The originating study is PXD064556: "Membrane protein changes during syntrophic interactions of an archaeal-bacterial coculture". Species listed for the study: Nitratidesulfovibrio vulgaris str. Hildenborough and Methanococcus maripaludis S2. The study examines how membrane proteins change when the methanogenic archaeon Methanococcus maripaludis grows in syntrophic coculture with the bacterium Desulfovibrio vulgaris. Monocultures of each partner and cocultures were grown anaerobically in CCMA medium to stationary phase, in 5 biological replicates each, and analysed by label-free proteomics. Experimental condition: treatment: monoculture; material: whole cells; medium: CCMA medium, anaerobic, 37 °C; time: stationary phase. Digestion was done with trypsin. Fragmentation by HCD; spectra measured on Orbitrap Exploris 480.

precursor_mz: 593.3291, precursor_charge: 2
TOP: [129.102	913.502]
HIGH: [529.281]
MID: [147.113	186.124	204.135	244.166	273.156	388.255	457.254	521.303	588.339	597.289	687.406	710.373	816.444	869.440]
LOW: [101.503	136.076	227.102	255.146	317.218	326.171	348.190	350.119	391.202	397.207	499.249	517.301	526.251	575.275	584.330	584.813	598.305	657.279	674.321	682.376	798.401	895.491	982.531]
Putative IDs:
1. SGKPEVAEAIGK	99%
Modified residues: none | Calculated mass: 1184.6401 Da | Error: +3.0 ppm | Intensity explained: 84% | Bond coverage: 10 of 11 | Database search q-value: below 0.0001 | Protein: Uncharacterized iron-sulfur protein MMP1067 (MMP1067, Q6LYC4) | Position in protein: 428-439 | Taxon: Methanococcus maripaludis
Fragment matches: 129.102 y1-H2O; 147.113 y1; 186.124 y2-H2O; 204.135 y2; 227.102 internal PE; 255.146 b3-H2O; 273.156 b3; 317.218 y3; 326.171 internal PEV; 388.255 y4; 397.207 internal PEVA; 457.254 y9++; 499.249 b5; 517.301 y5; 521.303 y10++; 526.251 internal PEVAE; 584.330 precursor-H2O++; 584.813 precursor-NH3++; 588.339 y6; 597.289 internal PEVAEA; 687.406 y7; 798.401 b8; 816.444 y8; 869.440 b9; 895.491 y9-H2O; 913.502 y9; 982.531 b10